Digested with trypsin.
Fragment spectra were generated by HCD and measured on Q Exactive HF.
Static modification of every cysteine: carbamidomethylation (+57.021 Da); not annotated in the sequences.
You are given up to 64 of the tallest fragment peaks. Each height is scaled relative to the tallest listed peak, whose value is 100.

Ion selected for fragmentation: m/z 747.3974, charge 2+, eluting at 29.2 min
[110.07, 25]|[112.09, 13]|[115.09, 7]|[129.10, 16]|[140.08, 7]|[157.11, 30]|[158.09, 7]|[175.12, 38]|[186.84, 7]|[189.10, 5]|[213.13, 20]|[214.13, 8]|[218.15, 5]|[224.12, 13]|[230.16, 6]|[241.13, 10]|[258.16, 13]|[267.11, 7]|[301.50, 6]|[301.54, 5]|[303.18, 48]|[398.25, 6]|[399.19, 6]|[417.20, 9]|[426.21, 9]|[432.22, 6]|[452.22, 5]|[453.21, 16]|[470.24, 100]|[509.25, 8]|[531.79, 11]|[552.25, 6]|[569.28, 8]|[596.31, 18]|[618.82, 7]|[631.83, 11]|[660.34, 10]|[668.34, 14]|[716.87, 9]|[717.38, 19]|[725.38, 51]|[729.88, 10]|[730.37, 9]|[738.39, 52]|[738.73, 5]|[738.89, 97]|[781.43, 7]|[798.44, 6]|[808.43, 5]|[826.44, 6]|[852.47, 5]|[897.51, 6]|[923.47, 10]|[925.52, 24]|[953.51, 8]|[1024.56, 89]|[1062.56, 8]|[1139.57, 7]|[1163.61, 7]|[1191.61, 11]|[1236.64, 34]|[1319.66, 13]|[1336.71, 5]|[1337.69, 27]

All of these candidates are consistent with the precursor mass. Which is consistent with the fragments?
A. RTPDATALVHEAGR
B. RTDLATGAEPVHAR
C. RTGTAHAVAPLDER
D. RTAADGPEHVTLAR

Choose A, RTPDATALVHEAGR. Matched fragment ions of the b and y series: 24 for A, 7 for B, 7 for C and 7 for D.

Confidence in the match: confident
Labelled peaks:
y1: 175.12
y3: 303.18
y4: 432.22
y5: 569.28
y6: 668.34
y7: 781.43
y8: 852.47
y9: 953.51
y10: 1024.56
y11: 1139.57
y12: 1236.64
y12++: 618.82
y13: 1337.69
b2: 258.16
b4: 470.24
b8: 826.44
b9: 925.52
b10: 1062.56
b10++: 531.79
b11: 1191.61
b11++: 596.31
b12++: 631.83
b13: 1319.66
b13++: 660.34
y1-H2O: 157.11
y1-NH3: 158.09
y2-H2O: 214.13
y5-NH3: 552.25
b2-NH3: 241.13
b4-H2O: 452.22
b4-NH3: 453.21
b8-H2O: 808.43
a2: 230.16
a8: 798.44
a9: 897.51
a11: 1163.61
precursor-H2O++: 738.39
precursor-NH3++: 738.89
internal-HE: 267.11
H immonium: 110.07
R-NH3 immonium: 112.09